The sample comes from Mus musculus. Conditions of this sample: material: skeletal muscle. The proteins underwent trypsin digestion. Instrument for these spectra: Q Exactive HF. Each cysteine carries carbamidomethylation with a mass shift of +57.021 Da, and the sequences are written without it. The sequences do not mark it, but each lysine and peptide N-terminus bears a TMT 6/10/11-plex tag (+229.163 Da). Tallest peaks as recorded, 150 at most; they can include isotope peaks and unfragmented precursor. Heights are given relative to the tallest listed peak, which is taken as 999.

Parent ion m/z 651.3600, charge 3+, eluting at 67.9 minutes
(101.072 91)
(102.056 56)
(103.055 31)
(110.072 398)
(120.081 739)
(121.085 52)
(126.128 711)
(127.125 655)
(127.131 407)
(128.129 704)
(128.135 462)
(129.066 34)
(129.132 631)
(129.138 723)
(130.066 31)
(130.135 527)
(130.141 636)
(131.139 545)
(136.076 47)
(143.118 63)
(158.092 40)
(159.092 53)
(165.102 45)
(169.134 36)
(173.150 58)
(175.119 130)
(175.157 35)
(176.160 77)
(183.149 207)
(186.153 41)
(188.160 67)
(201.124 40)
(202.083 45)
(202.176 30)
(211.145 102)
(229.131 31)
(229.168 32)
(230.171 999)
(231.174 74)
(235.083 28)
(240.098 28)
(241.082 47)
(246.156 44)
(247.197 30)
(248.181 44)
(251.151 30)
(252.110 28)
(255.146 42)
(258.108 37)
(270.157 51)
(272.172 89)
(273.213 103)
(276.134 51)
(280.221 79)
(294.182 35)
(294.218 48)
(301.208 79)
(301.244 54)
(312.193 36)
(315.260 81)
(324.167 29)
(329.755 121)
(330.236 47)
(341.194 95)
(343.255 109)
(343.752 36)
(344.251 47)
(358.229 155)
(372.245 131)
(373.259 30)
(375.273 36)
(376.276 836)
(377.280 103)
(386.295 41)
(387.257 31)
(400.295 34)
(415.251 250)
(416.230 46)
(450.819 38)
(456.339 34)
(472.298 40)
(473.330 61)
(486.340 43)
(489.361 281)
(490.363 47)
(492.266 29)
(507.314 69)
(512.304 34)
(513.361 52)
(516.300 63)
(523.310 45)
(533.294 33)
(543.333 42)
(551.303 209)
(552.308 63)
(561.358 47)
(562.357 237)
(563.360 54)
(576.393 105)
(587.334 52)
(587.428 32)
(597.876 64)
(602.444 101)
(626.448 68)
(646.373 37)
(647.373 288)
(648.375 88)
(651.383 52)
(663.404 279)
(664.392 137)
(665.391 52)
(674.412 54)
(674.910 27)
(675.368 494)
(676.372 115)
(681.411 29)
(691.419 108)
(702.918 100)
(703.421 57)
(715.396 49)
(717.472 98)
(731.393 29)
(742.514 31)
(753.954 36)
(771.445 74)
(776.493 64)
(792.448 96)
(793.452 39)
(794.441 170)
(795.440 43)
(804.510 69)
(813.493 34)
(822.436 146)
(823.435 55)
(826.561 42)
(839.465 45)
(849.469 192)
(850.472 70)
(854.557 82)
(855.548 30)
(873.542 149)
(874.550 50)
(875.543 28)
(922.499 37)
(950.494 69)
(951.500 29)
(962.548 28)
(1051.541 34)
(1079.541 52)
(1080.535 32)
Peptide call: QGPYFQEPLTWK
Confidence: fairly high, 90%
Elemental formula: C88[13C]8H140N18[15N]2O23
Error: -1.4 ppm
Backbone bonds with an ion: 11 of 11
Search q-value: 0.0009
Taxon: Mus musculus
Residues whose order the peaks leave open: none
Matched peaks: 376.276 y1 +K, 562.357 y2 +W, 663.404 y3 +T, 776.493 y4 +L, 873.542 y5 +P, 358.229 b1 +Q, 415.251 b2 +G, 512.304 b3 +P, 675.368 b4 +Y, 822.436 b5 +F, 950.494 b6 +Q, 1079.541 b7 +E, 646.373 y3-NH3, 330.236 a1, 387.257 a2, 647.373 a4, 794.441 a5, 922.499 a6, 1051.541 a7, 294.182 PLT-H2O internal, 312.193 PLT internal, 101.072 Q immonium, 102.056 E immonium, 120.081 F immonium, 136.076 Y immonium, 159.092 W immonium, 230.171 cleaved tag, 126.128 reporter ion, 127.125 reporter ion, 127.131 reporter ion, 128.129 reporter ion, 128.135 reporter ion, 129.132 reporter ion, 129.138 reporter ion, 130.135 reporter ion, 130.141 reporter ion, 131.139 reporter ion, 121.085 F immonium isotope, 231.174 cleaved tag isotope, 377.280 y1 isotope, 563.360 y2 isotope, 648.375 a4 isotope, 676.372 b4 isotope, 795.440 a5 isotope, 823.435 b5 isotope, 874.550 y5 isotope, 951.500 b6 isotope, 1080.535 b7 isotope